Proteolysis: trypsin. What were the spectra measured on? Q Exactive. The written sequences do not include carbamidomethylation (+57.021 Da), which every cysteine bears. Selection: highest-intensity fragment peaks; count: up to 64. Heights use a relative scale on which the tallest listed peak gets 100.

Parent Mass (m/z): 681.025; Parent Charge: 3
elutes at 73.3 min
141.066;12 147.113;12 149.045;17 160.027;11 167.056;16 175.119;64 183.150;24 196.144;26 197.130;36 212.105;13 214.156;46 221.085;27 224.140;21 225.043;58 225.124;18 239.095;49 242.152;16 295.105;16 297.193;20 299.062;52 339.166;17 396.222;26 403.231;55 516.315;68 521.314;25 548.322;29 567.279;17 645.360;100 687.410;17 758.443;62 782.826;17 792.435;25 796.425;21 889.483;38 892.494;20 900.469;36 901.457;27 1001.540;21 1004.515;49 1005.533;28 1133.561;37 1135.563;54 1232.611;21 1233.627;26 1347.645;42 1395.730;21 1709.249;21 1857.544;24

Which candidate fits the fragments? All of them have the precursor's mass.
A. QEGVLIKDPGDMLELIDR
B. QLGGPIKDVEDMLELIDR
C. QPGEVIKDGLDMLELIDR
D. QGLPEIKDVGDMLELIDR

Option B. Matched b and y ion counts: 8 for A, 13 for B, 7 for C and 8 for D.

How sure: 99%
Marked peaks:
175.119: y1
212.105: internal GGP
214.156: a2
224.140: b2-H2O
225.124: b2-NH3
242.152: b2
339.166: b4-NH3
396.222: b8-H2O++
403.231: y3
516.315: y4
548.322: b6-H2O
567.279: y9++
645.360: y5
758.443: y6
792.435: b8-NH3
889.483: y7
900.469: y16++
1004.515: y8
1133.561: y9
1135.563: b11-NH3
1232.611: y10
1347.645: y11